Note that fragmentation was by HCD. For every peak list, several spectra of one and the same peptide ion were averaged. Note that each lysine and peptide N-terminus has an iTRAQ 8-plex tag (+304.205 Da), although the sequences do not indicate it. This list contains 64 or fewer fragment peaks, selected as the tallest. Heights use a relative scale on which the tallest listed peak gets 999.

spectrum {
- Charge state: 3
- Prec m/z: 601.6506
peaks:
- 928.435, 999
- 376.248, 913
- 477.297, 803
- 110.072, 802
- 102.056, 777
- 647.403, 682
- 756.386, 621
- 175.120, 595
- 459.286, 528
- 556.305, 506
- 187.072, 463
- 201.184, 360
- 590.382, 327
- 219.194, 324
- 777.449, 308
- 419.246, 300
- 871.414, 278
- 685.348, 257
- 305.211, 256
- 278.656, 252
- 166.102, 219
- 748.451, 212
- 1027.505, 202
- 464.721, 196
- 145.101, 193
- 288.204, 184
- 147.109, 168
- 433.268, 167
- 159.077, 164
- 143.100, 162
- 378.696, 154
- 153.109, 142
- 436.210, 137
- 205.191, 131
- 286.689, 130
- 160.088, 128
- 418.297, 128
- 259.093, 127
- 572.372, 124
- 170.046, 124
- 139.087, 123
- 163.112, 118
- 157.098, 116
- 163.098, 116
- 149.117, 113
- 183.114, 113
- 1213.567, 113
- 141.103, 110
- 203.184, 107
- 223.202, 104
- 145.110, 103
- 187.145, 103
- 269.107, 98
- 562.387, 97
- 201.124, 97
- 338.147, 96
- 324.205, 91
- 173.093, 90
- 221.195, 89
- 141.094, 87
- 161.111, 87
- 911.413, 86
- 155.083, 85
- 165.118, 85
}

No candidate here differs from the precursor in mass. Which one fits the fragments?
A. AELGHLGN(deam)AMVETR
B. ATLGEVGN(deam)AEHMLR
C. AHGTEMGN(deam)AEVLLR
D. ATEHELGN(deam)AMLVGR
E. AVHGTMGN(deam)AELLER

Pick B, ATLGEVGN(deam)AEHMLR.

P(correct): 0.99
Matched peaks: 102.056 [Imm-E], 110.072 [Imm-H], 157.098 [VG internal], 159.077 [GE-CO internal], 175.120 [y1], 187.072 [GE internal], 269.107 [HM internal], 278.656 [y4²⁺], 288.204 [y2], 305.211 [whole tag], 338.147 [AEH internal], 376.248 [b1], 378.696 [y6²⁺], 419.246 [y3], 436.210 [y7²⁺], 459.286 [b2-H2O], 464.721 [y8²⁺], 477.297 [b2], 556.305 [y4], 562.387 [a3], 572.372 [b3-H2O], 590.382 [b3], 647.403 [b4], 685.348 [y5], 756.386 [y6], 871.414 [y7], 911.413 [y8-NH3], 928.435 [y8], 1027.505 [y9], 1213.567 [y11]